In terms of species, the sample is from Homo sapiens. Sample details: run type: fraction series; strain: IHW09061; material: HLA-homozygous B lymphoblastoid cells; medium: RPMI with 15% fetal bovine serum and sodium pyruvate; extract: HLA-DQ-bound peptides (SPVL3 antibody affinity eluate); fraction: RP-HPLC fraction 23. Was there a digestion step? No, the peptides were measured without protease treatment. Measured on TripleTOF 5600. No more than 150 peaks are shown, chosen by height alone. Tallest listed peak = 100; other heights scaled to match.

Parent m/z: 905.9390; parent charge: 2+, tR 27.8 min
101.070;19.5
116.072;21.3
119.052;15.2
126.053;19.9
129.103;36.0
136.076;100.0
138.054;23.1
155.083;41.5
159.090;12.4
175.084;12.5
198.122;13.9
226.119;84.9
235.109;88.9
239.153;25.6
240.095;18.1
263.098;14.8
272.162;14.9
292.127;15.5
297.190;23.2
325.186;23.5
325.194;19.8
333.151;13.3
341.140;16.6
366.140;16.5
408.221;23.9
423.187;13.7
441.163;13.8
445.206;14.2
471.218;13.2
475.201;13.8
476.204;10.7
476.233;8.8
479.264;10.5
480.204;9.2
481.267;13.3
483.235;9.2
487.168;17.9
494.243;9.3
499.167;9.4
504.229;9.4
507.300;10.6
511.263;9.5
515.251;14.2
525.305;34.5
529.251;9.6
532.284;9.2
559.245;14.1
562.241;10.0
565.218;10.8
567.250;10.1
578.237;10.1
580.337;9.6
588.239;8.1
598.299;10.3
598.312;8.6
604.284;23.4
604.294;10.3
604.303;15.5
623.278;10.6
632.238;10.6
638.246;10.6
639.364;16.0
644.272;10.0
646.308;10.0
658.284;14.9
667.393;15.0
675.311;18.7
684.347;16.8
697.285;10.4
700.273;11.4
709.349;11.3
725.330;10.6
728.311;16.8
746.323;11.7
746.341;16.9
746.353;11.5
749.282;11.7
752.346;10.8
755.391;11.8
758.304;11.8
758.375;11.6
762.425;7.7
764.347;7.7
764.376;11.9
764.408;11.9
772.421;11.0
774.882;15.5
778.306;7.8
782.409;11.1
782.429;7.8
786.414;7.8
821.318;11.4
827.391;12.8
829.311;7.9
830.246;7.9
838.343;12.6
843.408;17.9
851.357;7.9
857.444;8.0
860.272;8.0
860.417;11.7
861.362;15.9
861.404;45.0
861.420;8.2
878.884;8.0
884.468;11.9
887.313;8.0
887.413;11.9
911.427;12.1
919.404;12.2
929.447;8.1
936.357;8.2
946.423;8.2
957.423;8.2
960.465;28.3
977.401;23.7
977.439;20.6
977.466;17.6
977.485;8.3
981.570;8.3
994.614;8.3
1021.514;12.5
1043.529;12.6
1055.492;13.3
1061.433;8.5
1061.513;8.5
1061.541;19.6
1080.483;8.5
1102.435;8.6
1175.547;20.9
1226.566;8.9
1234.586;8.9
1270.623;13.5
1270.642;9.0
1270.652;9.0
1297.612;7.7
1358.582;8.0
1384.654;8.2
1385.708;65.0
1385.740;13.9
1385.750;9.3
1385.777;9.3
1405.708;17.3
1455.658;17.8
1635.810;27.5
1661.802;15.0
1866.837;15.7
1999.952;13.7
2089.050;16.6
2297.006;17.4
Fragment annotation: [(116.072, "y1"), (604.294, "y6"), (861.404, "y8"), (960.465, "y9"), (1061.541, "y10"), (1385.708, "y14"), (774.882, "y15++"), (263.098, "b2"), (1021.514, "b10"), (843.408, "y8-H2O"), (1043.529, "y10-H2O"), (1270.623, "y13-H2O"), (684.347, "y14-H2O++"), (562.241, "b5-H2O"), (235.109, "a2"), (226.119, "internal PGA"), (272.162, "internal AVT"), (325.186, "internal PGAV"), (525.305, "internal PGAVTV"), (136.076, "immonium Y"), (159.090, "immonium W")]
Leading candidate: DFYPGAVTVAWKADSSP (99%)
PTMs: none
Precursor mass error: +3.4 ppm
Matched intensity: 29%
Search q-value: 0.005
Observed mass: 1809.863 Da